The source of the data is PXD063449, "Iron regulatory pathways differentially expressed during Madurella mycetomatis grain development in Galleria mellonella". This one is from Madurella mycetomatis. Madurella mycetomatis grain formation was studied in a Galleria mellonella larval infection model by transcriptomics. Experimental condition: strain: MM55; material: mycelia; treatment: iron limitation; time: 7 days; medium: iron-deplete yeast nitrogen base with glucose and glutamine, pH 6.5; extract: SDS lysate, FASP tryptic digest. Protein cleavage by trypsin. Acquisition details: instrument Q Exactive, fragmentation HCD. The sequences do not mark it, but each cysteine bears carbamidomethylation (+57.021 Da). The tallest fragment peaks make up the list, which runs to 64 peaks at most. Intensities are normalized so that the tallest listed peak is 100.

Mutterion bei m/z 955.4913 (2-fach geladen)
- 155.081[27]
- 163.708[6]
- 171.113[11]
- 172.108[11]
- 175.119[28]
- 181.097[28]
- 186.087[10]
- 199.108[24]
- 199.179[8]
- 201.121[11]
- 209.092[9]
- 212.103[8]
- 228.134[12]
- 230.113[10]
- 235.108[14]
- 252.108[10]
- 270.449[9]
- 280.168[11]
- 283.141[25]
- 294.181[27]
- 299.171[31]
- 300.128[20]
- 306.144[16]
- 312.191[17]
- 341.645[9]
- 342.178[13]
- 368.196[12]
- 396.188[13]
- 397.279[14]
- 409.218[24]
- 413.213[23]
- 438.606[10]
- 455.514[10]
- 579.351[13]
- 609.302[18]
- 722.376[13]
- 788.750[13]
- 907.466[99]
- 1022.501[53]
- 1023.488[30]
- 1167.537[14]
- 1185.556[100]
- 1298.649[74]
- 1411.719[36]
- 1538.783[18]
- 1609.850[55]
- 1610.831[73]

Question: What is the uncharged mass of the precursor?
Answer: (m/z − 1.00728) × 2 = 1908.968 Da.

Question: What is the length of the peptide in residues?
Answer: Peptide length = 17 residues.

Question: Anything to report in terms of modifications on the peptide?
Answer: No modification to report.

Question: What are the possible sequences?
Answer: ATQPTLLYDANLAESFR (0.90)

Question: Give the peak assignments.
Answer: b2-H2O (155.081), int. PT-CO (171.113), y1 (175.119), int. PT-H2O (181.097), int. AN (186.087), int. PT (199.108), int. TQ-H2O (212.103), int. NL (228.134), int. TQ (230.113), int. SF (235.108), b3-H2O (283.141), int. PTL-H2O (294.181), int. ANL (299.171), int. PTL (312.191), y3 (409.218), y5 (609.302), y6 (722.376), y8 (907.466), y9 (1022.501), y10-H2O (1167.537), y10 (1185.556), y11 (1298.649), y12 (1411.719), y14 (1609.850)

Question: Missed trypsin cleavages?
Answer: The peptide contains none.